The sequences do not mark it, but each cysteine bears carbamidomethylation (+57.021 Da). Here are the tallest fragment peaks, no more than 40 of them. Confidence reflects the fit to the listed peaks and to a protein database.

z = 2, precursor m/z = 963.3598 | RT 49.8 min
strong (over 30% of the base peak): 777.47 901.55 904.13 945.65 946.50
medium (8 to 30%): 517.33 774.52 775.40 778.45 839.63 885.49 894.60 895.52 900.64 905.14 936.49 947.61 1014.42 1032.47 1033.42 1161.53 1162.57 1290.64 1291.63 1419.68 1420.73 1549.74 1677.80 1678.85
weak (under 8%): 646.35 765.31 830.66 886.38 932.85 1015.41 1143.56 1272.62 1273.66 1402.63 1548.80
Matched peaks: b14++ 904.13, b13++ 839.63, y7 894.60, b9 1161.53, b7-H2O 885.49, b10 1290.64, b8 1032.47, b11 1419.68, b9 13C 1162.57, b6 774.52, b13 1677.80, b12 13C 1549.74, b8-H2O 1014.42, b12 1548.80, b9-H2O 1143.56, b11-NH3 1402.63, b10-H2O 1272.62, y6 765.31
Proposed peptide: EKEEEEEEEEEEEET (very strong, 99%)
Formula: C75H112N16O43
Monoisotopic mass: 1924.7069 Da
Precursor error: -1.0 ppm
Matched intensity: 38%
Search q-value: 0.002
Source protein: Podocan (PODN, Q7Z5L7)
Species: Homo sapiens
Termini: one end was not made by the enzyme
Order not shown by the fragments: E1-E6

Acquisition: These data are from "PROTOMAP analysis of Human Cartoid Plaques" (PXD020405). Source species: Homo sapiens. Proteins were subjected to digestion with trypsin. Fragmentation: CID. MS2 resolution: low (0.5 m/z tolerance).